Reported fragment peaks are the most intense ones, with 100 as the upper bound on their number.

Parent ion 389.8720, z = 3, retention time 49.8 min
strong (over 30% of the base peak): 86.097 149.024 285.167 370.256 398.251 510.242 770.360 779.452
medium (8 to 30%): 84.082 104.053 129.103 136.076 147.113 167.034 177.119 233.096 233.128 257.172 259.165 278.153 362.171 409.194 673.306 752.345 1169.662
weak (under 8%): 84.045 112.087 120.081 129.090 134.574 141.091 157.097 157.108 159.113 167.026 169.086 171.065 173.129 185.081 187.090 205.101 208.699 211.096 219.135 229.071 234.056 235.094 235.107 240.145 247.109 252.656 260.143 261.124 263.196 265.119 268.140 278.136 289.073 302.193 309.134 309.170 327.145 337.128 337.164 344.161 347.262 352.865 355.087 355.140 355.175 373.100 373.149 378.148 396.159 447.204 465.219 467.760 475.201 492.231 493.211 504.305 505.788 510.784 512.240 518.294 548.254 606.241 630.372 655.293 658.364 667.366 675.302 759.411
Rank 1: RQIPYTMMK (very strong)
Modified residues: none
Formula: C51H86N14O13S2
Calculated mass: 1166.5940 Da
Precursor mass error: +0.1 ppm
Intensity explained: 67%
Measured neutral mass: 1166.594 Da
Fragment matches:
398.25 → b3
285.17 → b2
370.26 → a3
86.10 → imm L/I
770.36 → y6
510.24 → y4
278.15 → y2
673.31 → y5
129.10 → y1-H2O
147.11 → y1
752.35 → y6-H2O
409.19 → y3
362.17 → int PYT
84.08 → imm K-NH3
257.17 → a2
136.08 → imm Y
104.05 → imm M
233.10 → int TM
205.10 → y3^2
658.36 → b5
655.29 → y5-H2O
378.15 → int YTM-H2O
493.21 → y4-NH3
261.12 → y2-NH3
630.37 → a5
84.05 → imm Q-NH3
260.14 → y2-H2O
344.16 → int PYT-H2O
134.57 → b2-NH3^2
112.09 → imm R-NH3
268.14 → b2-NH3
265.12 → int YT
492.23 → y4-H2O
396.16 → int YTM
247.11 → y4-NH3^2
759.41 → b6

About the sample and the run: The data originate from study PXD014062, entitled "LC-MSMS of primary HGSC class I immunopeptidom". This one is from Homo sapiens. Was there a digestion step? No, the peptides were measured without protease treatment. Measured on Q Exactive HF.